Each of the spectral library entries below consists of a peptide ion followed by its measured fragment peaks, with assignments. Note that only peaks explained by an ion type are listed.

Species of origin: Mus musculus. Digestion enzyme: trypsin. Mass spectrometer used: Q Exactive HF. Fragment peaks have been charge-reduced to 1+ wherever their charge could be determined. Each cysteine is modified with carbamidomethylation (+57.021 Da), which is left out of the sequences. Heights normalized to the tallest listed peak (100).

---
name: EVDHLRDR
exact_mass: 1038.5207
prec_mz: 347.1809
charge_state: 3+
ms2:
- {mz: 102.056, intensity: 6, annotation: "a1"}
- {mz: 110.072, intensity: 49, annotation: "immonium H"}
- {mz: 112.088, intensity: 4, annotation: "immonium R-NH3"}
- {mz: 175.120, intensity: 56, annotation: "y1"}
- {mz: 201.124, intensity: 16, annotation: "a2"}
- {mz: 211.108, intensity: 5, annotation: "b2-H2O"}
- {mz: 223.628, intensity: 10, annotation: "y3++"}
- {mz: 225.099, intensity: 5, annotation: "int(DH-CO)"}
- {mz: 232.803, intensity: 29, annotation: "y5+++"}
- {mz: 253.094, intensity: 6, annotation: "int(DH)"}
- {mz: 280.170, intensity: 31, annotation: "y4++"}
- {mz: 290.147, intensity: 5, annotation: "y2"}
- {mz: 339.694, intensity: 4, annotation: "y5-H2O++"}
- {mz: 340.186, intensity: 5, annotation: "y5-NH3++"}
- {mz: 397.701, intensity: 5, annotation: "y6-NH3++"}
- {mz: 542.305, intensity: 6, annotation: "y4-NH3"}
- {mz: 696.392, intensity: 100, annotation: "y5"}
- {mz: 811.420, intensity: 68, annotation: "y6"}
- {mz: 910.488, intensity: 9, annotation: "y7"}
Confidence: 99%

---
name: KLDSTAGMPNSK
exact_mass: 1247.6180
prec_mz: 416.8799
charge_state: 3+
ms2:
- {mz: 104.053, intensity: 44, annotation: "immonium M"}
- {mz: 129.066, intensity: 5, annotation: "int(AG)"}
- {mz: 129.103, intensity: 50, annotation: "y1-H2O"}
- {mz: 130.087, intensity: 5, annotation: "y1-NH3"}
- {mz: 147.113, intensity: 18, annotation: "y1"}
- {mz: 212.103, intensity: 24, annotation: "int(PN)"}
- {mz: 223.124, intensity: 16, annotation: "y4++"}
- {mz: 234.145, intensity: 19, annotation: "y2"}
- {mz: 299.135, intensity: 9, annotation: "int(PNS)"}
- {mz: 348.188, intensity: 7, annotation: "y3"}
- {mz: 428.214, intensity: 5, annotation: "y4-NH3"}
- {mz: 445.241, intensity: 100, annotation: "y4"}
- {mz: 527.283, intensity: 12, annotation: "b5-H2O"}
- {mz: 545.293, intensity: 5, annotation: "b5"}
- {mz: 633.303, intensity: 13, annotation: "y6"}
- {mz: 673.351, intensity: 9, annotation: "b7"}
Confidence: 99%

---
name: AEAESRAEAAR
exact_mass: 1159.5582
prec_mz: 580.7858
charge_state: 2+
ms2:
- {mz: 158.093, intensity: 1, annotation: "y1-NH3"}
- {mz: 173.092, intensity: 3, annotation: "a2"}
- {mz: 175.119, intensity: 7, annotation: "y1"}
- {mz: 201.087, intensity: 4, annotation: "b2"}
- {mz: 317.194, intensity: 3, annotation: "y3"}
- {mz: 380.707, intensity: 8, annotation: "y7++"}
- {mz: 446.236, intensity: 4, annotation: "y4"}
- {mz: 480.747, intensity: 11, annotation: "y9++"}
- {mz: 517.274, intensity: 3, annotation: "y5"}
- {mz: 571.782, intensity: 1, annotation: "parent-H2O++"}
- {mz: 743.381, intensity: 3, annotation: "y7-NH3"}
- {mz: 844.380, intensity: 2, annotation: "b8"}
- {mz: 943.460, intensity: 1, annotation: "y9-NH3"}
- {mz: 1160.567, intensity: 100, annotation: "parent"}
Confidence: 99%